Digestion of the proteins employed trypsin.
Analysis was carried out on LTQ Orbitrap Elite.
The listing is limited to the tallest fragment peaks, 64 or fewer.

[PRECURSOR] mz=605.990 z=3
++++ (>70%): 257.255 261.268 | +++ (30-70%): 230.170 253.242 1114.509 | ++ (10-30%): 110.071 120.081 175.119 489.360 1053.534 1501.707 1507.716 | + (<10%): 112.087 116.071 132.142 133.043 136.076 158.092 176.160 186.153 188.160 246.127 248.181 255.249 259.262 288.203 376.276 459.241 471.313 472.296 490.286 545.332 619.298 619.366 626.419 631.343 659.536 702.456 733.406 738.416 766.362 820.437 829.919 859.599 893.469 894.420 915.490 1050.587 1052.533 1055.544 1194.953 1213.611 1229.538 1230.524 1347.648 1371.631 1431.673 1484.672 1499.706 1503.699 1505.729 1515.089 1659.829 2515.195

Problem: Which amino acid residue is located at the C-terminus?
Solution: Residue: arginine (R).

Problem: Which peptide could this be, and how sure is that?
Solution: [TMT6plex]-K[TMT6plex]N[Deamidated]GYGAFGNC[Carbamidomethyl]LR
How sure: firm
Lower-ranked matches: none close

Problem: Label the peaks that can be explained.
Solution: imm R-17 = 112.087, imm F = 120.081, imm C(cam) = 133.043, imm Y = 136.076, y1-17 = 158.092, y1 = 175.119, intact tag = 230.170, y2 = 288.203, b5(2+) = 490.286, y5 = 619.298, b2 = 702.456, y6 = 766.362, y8 = 894.420, y10 = 1114.509, y11 = 1229.538